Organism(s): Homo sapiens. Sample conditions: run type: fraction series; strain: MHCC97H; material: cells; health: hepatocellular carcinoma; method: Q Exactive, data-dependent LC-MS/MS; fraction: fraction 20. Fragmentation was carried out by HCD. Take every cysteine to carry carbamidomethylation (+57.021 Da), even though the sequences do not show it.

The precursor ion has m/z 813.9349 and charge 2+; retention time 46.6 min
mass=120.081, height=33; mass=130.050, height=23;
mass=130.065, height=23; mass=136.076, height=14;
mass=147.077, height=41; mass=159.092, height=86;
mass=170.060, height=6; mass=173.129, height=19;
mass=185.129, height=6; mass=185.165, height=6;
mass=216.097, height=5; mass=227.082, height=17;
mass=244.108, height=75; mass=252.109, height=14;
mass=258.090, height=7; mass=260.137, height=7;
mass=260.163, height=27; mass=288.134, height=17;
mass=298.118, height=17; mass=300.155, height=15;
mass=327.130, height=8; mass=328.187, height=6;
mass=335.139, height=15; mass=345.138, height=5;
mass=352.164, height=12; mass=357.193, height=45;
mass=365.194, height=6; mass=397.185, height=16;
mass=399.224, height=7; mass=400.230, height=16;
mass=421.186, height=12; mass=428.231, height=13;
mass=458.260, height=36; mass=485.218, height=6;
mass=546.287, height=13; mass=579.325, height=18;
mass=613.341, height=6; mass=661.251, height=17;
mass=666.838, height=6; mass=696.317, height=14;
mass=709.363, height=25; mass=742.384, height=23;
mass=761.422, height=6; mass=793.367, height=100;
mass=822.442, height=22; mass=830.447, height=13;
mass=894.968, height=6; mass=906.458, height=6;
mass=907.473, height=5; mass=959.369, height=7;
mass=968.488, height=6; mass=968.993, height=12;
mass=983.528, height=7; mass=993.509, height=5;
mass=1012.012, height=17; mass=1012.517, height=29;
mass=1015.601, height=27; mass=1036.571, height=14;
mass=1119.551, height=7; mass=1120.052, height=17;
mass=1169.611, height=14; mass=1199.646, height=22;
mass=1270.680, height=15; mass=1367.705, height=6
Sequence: WGLAYTLLHNPTLQ (confident)
Modified residues: none
Monoisotopic mass: 1625.8566 Da
Intensity explained: 44%
Source protein: Receptor for retinol uptake STRA6 (STRA6, Q9BX79)
Residues: 639-652
Observed mass: 1625.855 Da
Residues the ladder does not order: W1-G2, T6-L7, H9-N10, P11-T12
Annotated peaks: y1 at 147.08 | y2 at 260.16 | y4 at 458.26 | y6 at 709.36 | y7 at 822.44 | y9 at 1036.57 | y10 at 1199.65 | y11 at 1270.68 | b2 at 244.11 | b3 at 357.19 | b4 at 428.23 | b10 at 1169.61 | b12 at 1367.71 | y1-NH3 at 130.05 | int(LA) at 185.13 | int(HN) at 252.11 | int(LHN) at 365.19 | imm Y at 136.08 | imm W at 159.09